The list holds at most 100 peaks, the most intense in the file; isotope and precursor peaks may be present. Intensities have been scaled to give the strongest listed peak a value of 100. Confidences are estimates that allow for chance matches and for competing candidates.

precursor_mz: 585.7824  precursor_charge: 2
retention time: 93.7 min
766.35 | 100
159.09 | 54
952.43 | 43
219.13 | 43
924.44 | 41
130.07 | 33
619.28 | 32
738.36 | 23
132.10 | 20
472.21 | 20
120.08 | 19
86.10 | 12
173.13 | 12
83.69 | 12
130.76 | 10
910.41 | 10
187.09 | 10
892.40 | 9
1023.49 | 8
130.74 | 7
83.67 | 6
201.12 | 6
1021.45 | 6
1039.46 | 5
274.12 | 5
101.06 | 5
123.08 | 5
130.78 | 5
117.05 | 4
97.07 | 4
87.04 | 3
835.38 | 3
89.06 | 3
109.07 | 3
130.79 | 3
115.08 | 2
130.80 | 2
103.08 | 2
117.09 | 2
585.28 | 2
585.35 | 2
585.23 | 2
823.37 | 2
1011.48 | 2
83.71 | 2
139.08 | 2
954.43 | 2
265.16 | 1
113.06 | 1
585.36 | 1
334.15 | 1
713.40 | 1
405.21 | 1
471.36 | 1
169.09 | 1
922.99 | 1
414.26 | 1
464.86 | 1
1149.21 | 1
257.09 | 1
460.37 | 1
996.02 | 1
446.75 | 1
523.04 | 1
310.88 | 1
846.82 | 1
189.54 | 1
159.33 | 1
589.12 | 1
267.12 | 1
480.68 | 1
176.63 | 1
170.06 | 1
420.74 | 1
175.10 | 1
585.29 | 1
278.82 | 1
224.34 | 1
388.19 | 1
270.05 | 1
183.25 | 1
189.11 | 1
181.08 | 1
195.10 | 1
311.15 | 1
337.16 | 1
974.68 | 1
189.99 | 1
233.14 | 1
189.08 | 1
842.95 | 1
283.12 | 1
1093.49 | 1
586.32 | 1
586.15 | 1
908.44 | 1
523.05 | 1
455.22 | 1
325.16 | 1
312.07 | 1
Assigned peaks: 766.35: b6, 159.09: immonium W, 952.43: b7, 219.13: y2, 924.44: a7, 619.28: b5, 738.36: a6, 132.10: y1, 472.21: b4, 120.08: immonium F, 86.10: immonium L/I, 201.12: y2-H2O, 1021.45: b8-H2O, 1039.46: b8, 274.12: int(WS), 334.15: int(FW), 405.21: y3
Interpretation: READFFWSL - firm
Precursor mass error: -0.3 ppm; Matched intensity: 66%; Protein: CASP8 and FADD-like apoptosis regulator (CFLAR, O15519); Species: Homo sapiens; Observed mass: 1169.550 Da

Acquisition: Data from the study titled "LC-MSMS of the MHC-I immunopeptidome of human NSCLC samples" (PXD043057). Taxonomy: Homo sapiens. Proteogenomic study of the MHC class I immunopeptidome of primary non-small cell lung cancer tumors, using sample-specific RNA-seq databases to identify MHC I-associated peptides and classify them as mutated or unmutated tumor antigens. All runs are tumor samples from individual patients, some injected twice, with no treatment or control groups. Sample details: material: lung tumor tissue; clinical group: non-small cell lung carcinoma; extract: MHC class I immunoprecipitation (W6/32), eluted peptides. The peptides were measured without protease digestion. Mass spectrometer: orbitrap.